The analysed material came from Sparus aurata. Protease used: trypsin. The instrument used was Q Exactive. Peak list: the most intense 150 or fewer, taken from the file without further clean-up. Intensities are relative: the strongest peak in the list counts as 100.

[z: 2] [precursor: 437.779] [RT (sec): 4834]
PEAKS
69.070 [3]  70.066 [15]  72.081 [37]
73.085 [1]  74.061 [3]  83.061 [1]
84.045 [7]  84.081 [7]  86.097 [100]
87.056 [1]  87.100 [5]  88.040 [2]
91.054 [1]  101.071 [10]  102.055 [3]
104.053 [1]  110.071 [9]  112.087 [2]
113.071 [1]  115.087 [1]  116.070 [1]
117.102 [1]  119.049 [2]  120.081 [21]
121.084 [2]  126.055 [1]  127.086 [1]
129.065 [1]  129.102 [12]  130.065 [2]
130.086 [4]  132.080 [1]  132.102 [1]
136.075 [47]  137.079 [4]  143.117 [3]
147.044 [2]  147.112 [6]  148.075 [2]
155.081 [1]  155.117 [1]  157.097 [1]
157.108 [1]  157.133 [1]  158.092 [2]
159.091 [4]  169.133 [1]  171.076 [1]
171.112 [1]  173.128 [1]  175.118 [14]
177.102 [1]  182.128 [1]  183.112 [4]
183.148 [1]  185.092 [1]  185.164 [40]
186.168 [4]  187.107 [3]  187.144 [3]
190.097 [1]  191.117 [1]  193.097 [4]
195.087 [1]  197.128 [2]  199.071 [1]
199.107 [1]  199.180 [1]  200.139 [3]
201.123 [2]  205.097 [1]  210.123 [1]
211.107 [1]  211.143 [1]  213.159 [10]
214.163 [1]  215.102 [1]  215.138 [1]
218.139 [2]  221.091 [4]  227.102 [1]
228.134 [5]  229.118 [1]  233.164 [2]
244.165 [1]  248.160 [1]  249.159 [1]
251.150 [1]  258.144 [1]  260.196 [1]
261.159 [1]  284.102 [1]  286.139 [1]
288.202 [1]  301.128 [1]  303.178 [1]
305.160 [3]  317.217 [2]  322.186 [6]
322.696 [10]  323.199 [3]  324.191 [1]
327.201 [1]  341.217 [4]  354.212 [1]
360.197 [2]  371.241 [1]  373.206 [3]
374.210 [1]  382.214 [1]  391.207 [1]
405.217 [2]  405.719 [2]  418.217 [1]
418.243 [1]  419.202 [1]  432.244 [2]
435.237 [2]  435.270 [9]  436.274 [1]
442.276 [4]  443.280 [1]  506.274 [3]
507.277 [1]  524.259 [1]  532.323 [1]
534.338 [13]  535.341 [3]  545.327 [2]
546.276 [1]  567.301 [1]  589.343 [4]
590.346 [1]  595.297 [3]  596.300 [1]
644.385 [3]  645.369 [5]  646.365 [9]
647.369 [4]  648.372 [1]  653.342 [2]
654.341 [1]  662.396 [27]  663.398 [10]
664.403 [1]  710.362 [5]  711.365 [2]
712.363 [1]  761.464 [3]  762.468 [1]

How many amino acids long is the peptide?
The peptide is 7 residues long.

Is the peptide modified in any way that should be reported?
Modifications to report: none.

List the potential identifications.
LVQVLFR, near certain

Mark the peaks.
Imm-L/I at 86.097, a2 at 185.164, Imm-V at 72.081, y5 at 662.396, Imm-F at 120.081, y1 at 175.118, y4 at 534.338, Imm-Q at 101.071, b2 at 213.159, y5+i at 663.398, y3 at 435.270, Imm-Q-NH3 at 84.045, y2 at 322.186, y5-NH3 at 645.369, int VQ at 228.134, Imm-L/I+i at 87.100, b3 at 341.217, a2+i at 186.168, y6 at 761.464, y2-NH3 at 305.160, y4+i at 535.341, int VQ-CO at 200.139, y1-NH3 at 158.092, Imm-F+i at 121.084, int LF-CO at 233.164, Imm-R-NH3 at 112.087, y3+i at 436.274, Imm-V+i at 73.085, y6+i at 762.468, y3-NH3 at 418.243, y5+2i at 664.403, b3-NH3 at 324.191, b2+i at 214.163, int LF at 261.159, y1-H2O at 157.108, int VQV at 327.201

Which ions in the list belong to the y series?
y1, y2, y3, y4, y5 and y6.